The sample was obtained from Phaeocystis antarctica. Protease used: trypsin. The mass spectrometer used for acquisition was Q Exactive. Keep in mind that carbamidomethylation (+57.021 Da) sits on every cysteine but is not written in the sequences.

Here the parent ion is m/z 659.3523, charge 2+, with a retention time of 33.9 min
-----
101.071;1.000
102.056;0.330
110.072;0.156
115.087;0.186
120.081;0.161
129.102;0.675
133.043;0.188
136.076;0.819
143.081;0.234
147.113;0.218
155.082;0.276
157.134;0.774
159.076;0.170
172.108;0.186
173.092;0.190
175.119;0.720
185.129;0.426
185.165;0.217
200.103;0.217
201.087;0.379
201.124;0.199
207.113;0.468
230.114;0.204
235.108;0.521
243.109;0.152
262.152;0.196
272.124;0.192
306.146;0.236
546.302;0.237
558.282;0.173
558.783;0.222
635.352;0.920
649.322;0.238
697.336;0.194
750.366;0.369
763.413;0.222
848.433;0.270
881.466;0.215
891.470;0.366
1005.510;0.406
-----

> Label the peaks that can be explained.
175.119 [y1 +R]; 262.152 [y2 +S]; 635.352 [y5 +PYL]; 763.413 [y6 +Q]; 891.470 [y8 +GA]; 1005.510 [y9 +N]; 185.129 [b2 +AL]; 558.282 [y10-H2O^2]; 157.134 [a2]; 243.109 [int(NGA)]; 101.071 [imm. Q]; 136.076 [imm. Y]; 558.783 [y10-H2O^2+i]

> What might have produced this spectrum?
ALQNGAQPYLSR
Confidence: 99%

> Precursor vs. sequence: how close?
Theory gives m/z 659.3491; the error is then +4.8 ppm.

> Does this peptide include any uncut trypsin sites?
None were missed.